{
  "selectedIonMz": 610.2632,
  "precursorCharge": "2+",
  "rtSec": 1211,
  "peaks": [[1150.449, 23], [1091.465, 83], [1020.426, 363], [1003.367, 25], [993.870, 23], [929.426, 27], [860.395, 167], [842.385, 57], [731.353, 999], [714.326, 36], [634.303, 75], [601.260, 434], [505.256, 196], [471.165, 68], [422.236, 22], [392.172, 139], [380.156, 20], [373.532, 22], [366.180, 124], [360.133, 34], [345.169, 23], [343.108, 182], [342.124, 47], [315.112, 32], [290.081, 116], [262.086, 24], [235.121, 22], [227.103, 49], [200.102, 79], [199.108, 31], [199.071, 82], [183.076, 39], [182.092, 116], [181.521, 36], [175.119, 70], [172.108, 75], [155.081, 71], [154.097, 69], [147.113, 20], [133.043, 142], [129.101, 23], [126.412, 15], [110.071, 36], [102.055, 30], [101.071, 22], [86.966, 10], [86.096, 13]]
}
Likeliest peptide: QAC[+57.0215]EPELGC[+57.0215]R, probability 99%
Molecular formula: C47H78N16O18S2; Precursor error: -0.2 ppm; Cleavages seen: 8 of 9; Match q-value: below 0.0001; Observed mass: 1218.512 Da; Residues whose order the peaks leave open: G8-C9
Ion assignments:
731.353  y(6)
601.260  parent-H2O++
1020.426  y(8)
505.256  y(4)
343.108  b(3)-NH3
860.395  y(7)
133.043  C(cam) immonium
392.172  y(3)
366.180  y(6)++
182.092  b(2)-H2O
290.081  internal C[+57.0215]E
1091.465  y(9)
200.102  b(2)
172.108  a(2)
634.303  y(5)
175.119  y(1)
471.165  b(4)-H2O
842.385  y(7)-H2O
227.103  internal EP
342.124  b(3)-H2O
183.076  b(2)-NH3
714.326  y(6)-NH3
360.133  b(3)
199.108  internal EP-CO
102.055  E immonium
262.086  internal C[+57.0215]E-CO
101.071  a(1)
86.096  L/I immonium

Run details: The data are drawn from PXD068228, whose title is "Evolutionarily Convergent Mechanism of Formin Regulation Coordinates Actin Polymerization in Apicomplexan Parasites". In terms of species, the sample is from Toxoplasma gondii ME49. Sample details: strain: ME49; extract: in-gel tryptic digest. Proteins were cut into peptides with trypsin. The experiment used Orbitrap Eclipse as its mass spectrometer.